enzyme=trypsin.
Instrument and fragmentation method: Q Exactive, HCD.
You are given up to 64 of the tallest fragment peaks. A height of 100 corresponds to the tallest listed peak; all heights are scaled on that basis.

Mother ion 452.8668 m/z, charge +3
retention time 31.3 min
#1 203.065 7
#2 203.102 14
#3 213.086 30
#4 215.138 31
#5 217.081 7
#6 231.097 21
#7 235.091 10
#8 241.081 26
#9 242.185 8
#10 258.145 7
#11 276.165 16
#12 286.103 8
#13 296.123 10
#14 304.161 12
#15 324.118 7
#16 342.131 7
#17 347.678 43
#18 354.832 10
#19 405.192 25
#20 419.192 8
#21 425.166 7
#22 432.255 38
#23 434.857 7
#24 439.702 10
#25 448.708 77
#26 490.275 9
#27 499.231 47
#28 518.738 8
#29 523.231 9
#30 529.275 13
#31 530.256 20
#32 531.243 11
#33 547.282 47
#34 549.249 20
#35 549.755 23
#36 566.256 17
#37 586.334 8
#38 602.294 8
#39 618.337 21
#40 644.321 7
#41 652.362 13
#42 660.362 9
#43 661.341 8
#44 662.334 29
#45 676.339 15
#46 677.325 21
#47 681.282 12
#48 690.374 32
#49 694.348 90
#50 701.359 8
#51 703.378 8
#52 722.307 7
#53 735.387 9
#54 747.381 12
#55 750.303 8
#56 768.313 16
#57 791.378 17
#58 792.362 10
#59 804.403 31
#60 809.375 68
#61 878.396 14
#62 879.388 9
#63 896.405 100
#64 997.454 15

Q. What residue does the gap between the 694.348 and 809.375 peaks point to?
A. The gap amounts to 115.027; the matching residue is aspartate (D) at residue mass 115.027.

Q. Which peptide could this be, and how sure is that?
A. EETTSDFDREK
Chance of being right: 0.99
Other candidates: none in contention

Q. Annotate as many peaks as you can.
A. internal-SD = 203.065, internal-TT = 203.102, a2 = 231.097, b2-H2O = 241.081, y2-H2O = 258.145, b3-H2O = 342.131, y5²⁺ = 347.678, y6²⁺ = 405.192, y3 = 432.255, y7-H2O²⁺ = 439.702, y7²⁺ = 448.708, y8²⁺ = 499.231, y4-H2O = 529.275, y4-NH3 = 530.256, y4 = 547.282, y9²⁺ = 549.755, y5-H2O = 676.339, y5-NH3 = 677.325, y5 = 694.348, y6 = 809.375, y7-H2O = 878.396, y7-NH3 = 879.388, y7 = 896.405, y8 = 997.454

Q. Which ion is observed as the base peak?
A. The peak at m/z 896.405 belongs to y7, i.e. the last 7 residues (SDFDREK), charge 1+.

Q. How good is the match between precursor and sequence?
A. The calculated m/z equals 452.8686; accordingly, the error equals -4.1 ppm.

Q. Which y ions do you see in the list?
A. y3, y4, y5, y6, y7, y8 and y9.